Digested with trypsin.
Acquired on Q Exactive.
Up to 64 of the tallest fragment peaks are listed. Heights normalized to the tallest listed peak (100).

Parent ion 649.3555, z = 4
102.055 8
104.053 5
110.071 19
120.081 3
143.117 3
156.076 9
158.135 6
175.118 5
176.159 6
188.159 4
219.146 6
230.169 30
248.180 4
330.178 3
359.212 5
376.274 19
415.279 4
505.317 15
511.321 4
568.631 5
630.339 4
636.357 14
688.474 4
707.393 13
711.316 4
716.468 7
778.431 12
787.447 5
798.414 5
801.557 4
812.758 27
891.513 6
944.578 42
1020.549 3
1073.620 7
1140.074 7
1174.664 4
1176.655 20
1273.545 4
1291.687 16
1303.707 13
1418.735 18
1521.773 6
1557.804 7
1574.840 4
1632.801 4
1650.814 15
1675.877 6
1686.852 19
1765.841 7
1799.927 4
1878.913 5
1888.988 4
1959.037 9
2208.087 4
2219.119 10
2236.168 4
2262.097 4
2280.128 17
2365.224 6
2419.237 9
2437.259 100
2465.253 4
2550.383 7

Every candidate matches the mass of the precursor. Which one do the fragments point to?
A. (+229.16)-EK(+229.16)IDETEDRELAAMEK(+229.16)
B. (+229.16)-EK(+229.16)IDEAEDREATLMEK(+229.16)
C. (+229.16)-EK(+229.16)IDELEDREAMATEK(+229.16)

Result: A, (+229.16)-EK(+229.16)IDETEDRELAAMEK(+229.16). A count of matched b and y ions gives 26 for A, 15 for B and 13 for C.

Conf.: very strong, 99%
Labelled peaks: 376.274 y1, 505.317 y2, 636.357 y3, 707.393 y4, 778.431 y5, 891.513 y6, 1020.549 y7, 1176.655 y8, 1291.687 y9, 1521.773 y11, 1650.814 y12, 1765.841 y13, 1878.913 y14, 2236.168 y15, 359.212 b1, 716.468 b2, 415.279 b3²⁺, 944.578 b4, 1073.620 b5, 1174.664 b6, 1303.707 b7, 1418.735 b8, 1574.840 b9, 568.631 b10³⁺, 1959.037 b13, 2219.119 b15, 1632.801 y12-H2O, 1557.804 b9-NH3, 1686.852 b10-NH3, 1799.927 b11-NH3, 688.474 a2, 801.557 a3, 102.055 imm(E), 104.053 imm(M), 230.169 whole tag